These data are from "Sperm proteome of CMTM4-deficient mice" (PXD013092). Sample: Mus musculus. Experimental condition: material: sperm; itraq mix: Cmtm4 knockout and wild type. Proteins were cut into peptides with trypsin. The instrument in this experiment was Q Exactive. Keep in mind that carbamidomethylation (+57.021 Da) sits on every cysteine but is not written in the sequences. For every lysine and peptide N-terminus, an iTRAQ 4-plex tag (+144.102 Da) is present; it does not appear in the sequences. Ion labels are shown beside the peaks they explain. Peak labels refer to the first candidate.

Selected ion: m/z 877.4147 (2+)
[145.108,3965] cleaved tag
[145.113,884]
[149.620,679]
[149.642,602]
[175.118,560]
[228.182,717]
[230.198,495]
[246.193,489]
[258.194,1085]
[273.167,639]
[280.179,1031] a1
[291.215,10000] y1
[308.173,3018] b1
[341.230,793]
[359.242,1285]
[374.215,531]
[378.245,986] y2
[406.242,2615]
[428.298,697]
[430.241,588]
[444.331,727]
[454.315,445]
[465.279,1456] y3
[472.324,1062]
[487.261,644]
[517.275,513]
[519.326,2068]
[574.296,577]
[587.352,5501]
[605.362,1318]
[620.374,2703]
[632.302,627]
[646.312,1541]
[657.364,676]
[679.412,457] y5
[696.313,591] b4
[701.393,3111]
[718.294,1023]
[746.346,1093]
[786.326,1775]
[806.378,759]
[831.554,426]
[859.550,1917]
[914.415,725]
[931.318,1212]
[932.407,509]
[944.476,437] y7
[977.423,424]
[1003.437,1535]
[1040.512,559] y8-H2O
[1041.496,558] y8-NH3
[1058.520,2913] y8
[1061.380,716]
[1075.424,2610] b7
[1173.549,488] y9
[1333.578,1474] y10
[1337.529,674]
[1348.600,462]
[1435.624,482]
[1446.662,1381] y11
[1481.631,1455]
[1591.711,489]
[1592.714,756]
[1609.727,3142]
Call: YICDNQDTISSK + a sodium ion in place of a proton (+21.982 Da) (site open)
Confidence: high, 90%
From protein: Albumin (ALB, P02769) | Location: 286-297 | Protein's organism: Bos taurus